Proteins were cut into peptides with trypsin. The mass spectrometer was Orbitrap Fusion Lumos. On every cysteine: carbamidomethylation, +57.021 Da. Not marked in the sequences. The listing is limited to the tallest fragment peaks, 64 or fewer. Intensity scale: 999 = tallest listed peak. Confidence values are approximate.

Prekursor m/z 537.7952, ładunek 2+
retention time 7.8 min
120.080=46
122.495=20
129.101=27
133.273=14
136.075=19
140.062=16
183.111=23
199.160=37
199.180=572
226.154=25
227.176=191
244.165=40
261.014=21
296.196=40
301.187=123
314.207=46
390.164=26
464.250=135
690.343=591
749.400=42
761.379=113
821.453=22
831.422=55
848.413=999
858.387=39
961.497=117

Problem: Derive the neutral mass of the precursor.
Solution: Taking the proton mass 1.00728 off the m/z and then multiplying by 2 gives 1073.576 Da.

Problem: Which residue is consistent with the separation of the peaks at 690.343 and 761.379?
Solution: The gap comes to 71.036. The residue that fits is alanine (A), residue mass 71.037.

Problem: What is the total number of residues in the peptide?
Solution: The peptide is 10 residues long.

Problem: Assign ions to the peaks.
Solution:
- 244.165: y2 +PK
- 301.187: y3 +G
- 464.250: y4 +Y
- 690.343: y6 +PE
- 761.379: y7 +A
- 848.413: y8 +S
- 961.497: y9 +L
- 227.176: b2 +LL
- 314.207: b3 +S
- 831.422: b8
- 129.101: y1-H2O
- 226.154: y2-H2O
- 296.196: b3-H2O
- 199.180: a2
- 390.164: internal PEY
- 136.075: Y immonium

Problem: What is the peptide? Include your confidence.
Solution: LLSAPEYGPK
Posterior probability: 0.99
Next best: n/a

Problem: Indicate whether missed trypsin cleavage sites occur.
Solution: Zero missed sites.

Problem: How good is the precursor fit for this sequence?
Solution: Compared with the calculated m/z (537.7951), the error amounts to +0.1 ppm.